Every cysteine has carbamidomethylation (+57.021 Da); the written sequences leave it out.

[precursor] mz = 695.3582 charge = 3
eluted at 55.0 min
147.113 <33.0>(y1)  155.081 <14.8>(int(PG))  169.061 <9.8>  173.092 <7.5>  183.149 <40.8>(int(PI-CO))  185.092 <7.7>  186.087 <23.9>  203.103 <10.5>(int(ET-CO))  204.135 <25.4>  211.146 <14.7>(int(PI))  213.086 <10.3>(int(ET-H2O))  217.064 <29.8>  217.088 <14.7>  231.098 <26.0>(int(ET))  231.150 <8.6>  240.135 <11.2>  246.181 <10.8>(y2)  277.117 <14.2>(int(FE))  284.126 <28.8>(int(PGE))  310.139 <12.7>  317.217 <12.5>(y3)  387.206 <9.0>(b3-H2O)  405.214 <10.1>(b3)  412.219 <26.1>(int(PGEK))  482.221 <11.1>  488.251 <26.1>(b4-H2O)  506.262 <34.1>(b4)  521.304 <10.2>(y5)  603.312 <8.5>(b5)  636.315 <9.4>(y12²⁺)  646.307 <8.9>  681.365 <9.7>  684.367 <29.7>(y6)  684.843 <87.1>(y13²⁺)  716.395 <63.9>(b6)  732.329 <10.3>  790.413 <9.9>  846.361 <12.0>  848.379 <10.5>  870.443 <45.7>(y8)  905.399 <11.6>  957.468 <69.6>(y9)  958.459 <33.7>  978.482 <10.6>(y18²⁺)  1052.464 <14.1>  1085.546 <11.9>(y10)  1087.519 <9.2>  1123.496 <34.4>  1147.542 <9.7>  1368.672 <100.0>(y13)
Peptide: KFETPIPGEKSGEYGFAVK
Confidence: firm, 99%
Mods: none | Elemental formula: C97H146N22O29 | Share of listed intensity explained: 70% | Cleavages seen: 14 of 18 | Observed mass: 2083.053 Da | Order taken from the database: F2-E3, G8-E9, G12-E13, G15-F16

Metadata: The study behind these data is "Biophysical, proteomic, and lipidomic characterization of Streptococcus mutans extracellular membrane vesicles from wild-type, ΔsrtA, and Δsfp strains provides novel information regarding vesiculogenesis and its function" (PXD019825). This one is from Streptococcus mutans serotype C. Recorded for this sample: material: cytoplasmic membrane; medium: Terleckyj defined medium; genotype: sfp deletion. Protein cleavage by trypsin. Source instrument: Q Exactive HF.